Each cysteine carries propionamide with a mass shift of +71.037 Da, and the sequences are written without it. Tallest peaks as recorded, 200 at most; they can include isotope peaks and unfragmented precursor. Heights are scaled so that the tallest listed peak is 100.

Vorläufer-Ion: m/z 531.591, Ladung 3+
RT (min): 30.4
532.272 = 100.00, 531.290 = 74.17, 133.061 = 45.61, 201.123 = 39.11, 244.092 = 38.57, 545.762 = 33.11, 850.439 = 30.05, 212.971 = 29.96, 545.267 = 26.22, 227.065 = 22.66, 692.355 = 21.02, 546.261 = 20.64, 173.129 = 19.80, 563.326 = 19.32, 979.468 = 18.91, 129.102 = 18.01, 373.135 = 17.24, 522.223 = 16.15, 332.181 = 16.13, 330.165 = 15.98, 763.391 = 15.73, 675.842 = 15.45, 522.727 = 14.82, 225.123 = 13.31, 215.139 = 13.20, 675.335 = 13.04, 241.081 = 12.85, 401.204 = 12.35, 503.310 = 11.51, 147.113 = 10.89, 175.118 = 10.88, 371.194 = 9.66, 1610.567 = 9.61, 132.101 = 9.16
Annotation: y1-H2O (129.102), y1 (147.113), b2-NH3 (227.065), b2 (244.092), int QEL (371.194), b3 (373.135), y9-H2O++ (545.267), y9-NH3++ (545.762), int EYRP (546.261), y4 (563.326), y11++ (675.335), y11++ isotope (675.842), y7 (850.439), y8 (979.468)
Sequences that fit: {"DQELQESAEYRPK": 0.99}
Elemental formula: C67H105N19O26; Calculated mass: 1591.7478 Da; Protein match: Pleckstrin homology and RhoGEF domain containing G3 (PLEKHG3, A0A3Q1LML1); Organism: Bos taurus

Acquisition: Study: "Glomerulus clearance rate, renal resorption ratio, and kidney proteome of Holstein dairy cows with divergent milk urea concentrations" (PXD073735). The sample was taken from Bos taurus. The sample: strain: German Holstein; material: kidney cortex and medulla; medium: total mixed ration, 15% crude protein. Digestion was done with trypsin. Instrument of acquisition: Q Exactive HF.